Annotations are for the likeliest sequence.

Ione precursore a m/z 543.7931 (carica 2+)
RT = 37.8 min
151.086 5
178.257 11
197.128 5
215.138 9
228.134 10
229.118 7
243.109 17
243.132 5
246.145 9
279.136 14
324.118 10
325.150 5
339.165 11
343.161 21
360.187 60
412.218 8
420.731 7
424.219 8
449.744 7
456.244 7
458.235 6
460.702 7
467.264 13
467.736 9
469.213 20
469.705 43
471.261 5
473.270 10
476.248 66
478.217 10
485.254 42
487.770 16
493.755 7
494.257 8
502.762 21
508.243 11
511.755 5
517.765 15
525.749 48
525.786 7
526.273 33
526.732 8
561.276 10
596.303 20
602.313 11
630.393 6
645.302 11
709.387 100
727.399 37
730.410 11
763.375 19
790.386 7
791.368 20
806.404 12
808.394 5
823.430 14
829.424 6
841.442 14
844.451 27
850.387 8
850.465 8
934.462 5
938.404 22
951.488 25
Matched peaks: 215.14 a2, 228.13 y2-H2O, 229.12 y2-NH3, 243.11 NQ internal, 243.13 b2, 246.15 y2, 339.17 b3-H2O, 343.16 y3-NH3, 360.19 y3, 412.22 b7-H2O^2+, 456.24 y4-NH3, 467.26 b4-H2O, 473.27 y4, 476.25 b8-H2O^2+, 485.25 b8^2+, 596.30 b5-H2O, 602.31 y5, 709.39 b6-H2O, 727.40 b6, 730.41 y6, 823.43 b7-H2O, 841.44 b7, 844.45 y7, 951.49 b8-H2O
Rank 1: EINKELNQV (99%)
Share of listed intensity explained: 53%
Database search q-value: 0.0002
Neutral mass: 1085.572 Da
Residues whose order the peaks leave open: E1-I2
Probably mixed in: QEALHTQM(+15.99)L/2 at m/z 543.77, with 279.14 y2, 508.24 y4, 645.30 y5, 808.39 b7, 829.42 y7

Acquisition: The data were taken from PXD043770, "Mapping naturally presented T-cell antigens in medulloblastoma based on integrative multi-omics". The sample was taken from Homo sapiens. Immunopeptidomics atlas of medulloblastoma: HLA class I and class II peptides were immunoprecipitated from tumors of patients and sequenced by LC-MS/MS to find tumor-associated antigens, compared against a benign immunopeptidome database and integrated with transcriptomic and epigenetic data. Each tumor gives HLA class I and, for some, class II eluates, often with repeated injections. Conditions of this sample: material: brain tumor tissue; clinical group: medulloblastoma; extract: HLA class I immunoprecipitation (W6/32). Enzyme: none (no digestion step). Instrument: Orbitrap Fusion Lumos, CID.